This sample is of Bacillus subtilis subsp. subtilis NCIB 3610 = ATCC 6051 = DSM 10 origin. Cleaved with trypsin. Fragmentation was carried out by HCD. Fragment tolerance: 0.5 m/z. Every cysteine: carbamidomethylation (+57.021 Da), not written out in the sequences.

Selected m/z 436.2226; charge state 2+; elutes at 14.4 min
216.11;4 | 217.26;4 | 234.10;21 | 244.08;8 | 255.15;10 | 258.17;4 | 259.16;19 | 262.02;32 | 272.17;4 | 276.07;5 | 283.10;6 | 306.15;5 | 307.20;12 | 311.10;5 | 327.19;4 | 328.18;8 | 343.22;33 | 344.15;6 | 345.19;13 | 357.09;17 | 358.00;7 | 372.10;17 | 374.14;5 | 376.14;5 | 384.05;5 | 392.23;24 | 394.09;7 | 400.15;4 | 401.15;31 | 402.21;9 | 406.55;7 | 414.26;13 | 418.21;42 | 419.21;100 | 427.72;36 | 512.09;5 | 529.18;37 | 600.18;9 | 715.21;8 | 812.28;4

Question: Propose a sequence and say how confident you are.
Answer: RGAEDAPR (almost certain)

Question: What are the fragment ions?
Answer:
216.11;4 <?> | 217.26;4 <?> | 234.10;21 <?> | 244.08;8 <?> | 255.15;10 <y2-NH3> | 258.17;4 <?> | 259.16;19 <?> | 262.02;32 <?> | 272.17;4 <y2> | 276.07;5 <?> | 283.10;6 <?> | 306.15;5 <?> | 307.20;12 <?> | 311.10;5 <?> | 327.19;4 <?> | 328.18;8 <?> | 343.22;33 <y3> | 344.15;6 <?> | 345.19;13 <?> | 357.09;17 <?> | 358.00;7 <?> | 372.10;17 <?> | 374.14;5 <?> | 376.14;5 <?> | 384.05;5 <?> | 392.23;24 <?> | 394.09;7 <?> | 400.15;4 <?> | 401.15;31 <?> | 402.21;9 <?> | 406.55;7 <?> | 414.26;13 <b4> | 418.21;42 <?> | 419.21;100 <?> | 427.72;36 <?> | 512.09;5 <b5-NH3> | 529.18;37 <b5> | 600.18;9 <b6> | 715.21;8 <y7> | 812.28;4 <?>

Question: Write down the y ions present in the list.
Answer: y2, y3 and y7.

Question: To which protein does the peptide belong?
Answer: Putative aminopeptidase YtoP (ytoP, O34924), residues 53 to 60.

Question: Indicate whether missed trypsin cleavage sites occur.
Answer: 1 left uncut: after R1.